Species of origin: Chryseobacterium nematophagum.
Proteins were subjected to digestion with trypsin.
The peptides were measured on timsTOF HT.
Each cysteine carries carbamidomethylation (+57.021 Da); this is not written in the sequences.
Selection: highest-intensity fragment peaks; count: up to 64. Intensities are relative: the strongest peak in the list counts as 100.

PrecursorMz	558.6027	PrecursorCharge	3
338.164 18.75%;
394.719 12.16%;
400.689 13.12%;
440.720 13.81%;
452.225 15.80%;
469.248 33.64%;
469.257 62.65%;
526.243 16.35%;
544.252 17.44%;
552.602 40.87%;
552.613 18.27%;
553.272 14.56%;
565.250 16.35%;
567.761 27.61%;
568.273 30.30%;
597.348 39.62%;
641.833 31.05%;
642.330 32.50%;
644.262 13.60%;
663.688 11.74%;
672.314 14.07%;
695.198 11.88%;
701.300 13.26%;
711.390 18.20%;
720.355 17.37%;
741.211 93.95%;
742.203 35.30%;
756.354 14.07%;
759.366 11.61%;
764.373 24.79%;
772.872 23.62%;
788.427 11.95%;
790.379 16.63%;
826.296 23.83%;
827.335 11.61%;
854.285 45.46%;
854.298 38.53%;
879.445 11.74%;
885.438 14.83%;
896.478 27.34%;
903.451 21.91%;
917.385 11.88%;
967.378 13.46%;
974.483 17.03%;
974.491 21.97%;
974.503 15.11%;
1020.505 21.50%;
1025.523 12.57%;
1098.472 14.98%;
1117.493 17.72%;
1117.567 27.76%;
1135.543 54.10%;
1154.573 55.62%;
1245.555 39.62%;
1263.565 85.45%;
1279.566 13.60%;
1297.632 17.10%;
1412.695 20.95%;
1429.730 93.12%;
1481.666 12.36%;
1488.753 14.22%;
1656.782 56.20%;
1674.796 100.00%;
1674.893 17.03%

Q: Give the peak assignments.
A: y3 +FFR (469.257) | y4 +K (597.348) | y5 +N (711.390) | y7 +AN (896.478) | y8 +E (1025.523) | y9 +E (1154.573) | y10^2+ +K (641.833) | y11 +F (1429.730) | y12^2+ +D (772.872) | y3-17 (452.225) | y7-17 (879.445) | y11-17 (1412.695) | y12-17^2+ (764.373) | b12-18 (1481.666) | p-18^3+ (552.602) | y10^2+ iso1 (642.330)

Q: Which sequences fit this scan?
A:
#1 EDFKEEANNKFFR (near certain, 99%)

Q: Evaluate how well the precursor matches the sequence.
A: m/z calculated: 558.6021. Resulting error: +1.0 ppm.

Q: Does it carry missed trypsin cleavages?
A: Cleavage was missed after K4 and K10, for a total of 2.

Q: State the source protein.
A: Glutamine--tRNA ligase (D1632_07540, A0A3M7LD86), residues 393 to 405 (other genes whose proteins hold it: 1).

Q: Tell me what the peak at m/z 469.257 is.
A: m/z 469.257: y3, the last 3 residues (FFR), charge 1+.